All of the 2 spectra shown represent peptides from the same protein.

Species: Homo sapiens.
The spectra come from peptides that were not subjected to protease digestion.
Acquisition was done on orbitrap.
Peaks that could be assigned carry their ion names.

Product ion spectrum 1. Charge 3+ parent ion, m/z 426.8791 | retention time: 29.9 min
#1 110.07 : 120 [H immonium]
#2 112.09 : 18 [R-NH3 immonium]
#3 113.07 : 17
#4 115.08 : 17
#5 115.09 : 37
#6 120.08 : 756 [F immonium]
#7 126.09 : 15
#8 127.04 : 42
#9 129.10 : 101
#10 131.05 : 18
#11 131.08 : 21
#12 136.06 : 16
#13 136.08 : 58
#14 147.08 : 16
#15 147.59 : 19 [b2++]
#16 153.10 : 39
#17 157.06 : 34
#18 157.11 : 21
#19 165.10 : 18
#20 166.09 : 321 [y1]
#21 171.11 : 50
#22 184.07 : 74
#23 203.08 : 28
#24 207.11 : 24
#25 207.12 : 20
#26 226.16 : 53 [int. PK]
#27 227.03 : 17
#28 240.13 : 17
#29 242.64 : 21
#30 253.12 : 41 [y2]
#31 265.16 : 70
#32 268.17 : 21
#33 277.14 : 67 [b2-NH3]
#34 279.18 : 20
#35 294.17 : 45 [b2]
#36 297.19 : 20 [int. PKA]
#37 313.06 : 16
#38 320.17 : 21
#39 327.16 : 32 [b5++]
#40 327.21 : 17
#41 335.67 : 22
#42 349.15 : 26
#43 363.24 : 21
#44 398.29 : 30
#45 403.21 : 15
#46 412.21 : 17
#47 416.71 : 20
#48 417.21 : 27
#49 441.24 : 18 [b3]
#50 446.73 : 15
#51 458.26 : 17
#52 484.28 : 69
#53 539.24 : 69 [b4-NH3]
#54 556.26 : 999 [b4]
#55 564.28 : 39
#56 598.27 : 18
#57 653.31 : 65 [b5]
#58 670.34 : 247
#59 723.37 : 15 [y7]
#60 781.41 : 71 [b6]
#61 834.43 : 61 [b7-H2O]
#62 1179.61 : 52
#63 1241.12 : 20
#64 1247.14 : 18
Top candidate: HRFDPKASSSF
Confidence: 99%
Other possibilities: none found

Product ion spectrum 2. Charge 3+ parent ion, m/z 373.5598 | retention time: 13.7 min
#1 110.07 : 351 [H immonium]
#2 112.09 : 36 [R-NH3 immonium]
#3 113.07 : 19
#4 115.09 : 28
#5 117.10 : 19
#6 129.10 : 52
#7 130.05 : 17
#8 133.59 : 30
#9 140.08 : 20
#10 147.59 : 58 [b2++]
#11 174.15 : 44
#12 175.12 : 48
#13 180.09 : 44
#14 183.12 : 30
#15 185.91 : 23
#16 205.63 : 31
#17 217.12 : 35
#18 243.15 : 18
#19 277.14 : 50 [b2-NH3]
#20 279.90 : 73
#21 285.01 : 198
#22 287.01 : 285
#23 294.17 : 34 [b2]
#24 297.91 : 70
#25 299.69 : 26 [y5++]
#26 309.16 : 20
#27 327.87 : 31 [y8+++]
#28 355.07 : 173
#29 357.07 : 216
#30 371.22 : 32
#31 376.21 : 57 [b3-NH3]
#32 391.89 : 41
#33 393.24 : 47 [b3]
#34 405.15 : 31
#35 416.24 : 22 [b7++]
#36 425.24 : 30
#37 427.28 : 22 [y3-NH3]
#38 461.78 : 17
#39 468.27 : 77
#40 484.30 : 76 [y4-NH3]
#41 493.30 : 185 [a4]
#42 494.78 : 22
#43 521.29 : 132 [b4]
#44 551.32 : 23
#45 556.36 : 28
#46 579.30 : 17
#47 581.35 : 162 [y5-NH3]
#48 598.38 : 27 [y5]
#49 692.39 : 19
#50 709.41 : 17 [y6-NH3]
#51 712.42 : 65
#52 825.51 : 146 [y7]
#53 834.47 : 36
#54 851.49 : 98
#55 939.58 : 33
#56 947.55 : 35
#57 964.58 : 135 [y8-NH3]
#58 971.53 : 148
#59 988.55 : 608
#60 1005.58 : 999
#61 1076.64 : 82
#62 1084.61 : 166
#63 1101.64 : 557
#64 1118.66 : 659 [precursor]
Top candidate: HRVQPGRRI
Confidence: 99%
Other possibilities: none found

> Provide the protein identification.
Napsin-A (NAPSA, O96009).

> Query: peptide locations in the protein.
HRVQPGRRI (32-40), HRFDPKASSSF (120-130).

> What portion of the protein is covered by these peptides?
They cover 5% of the protein, 20 of its 420 residues.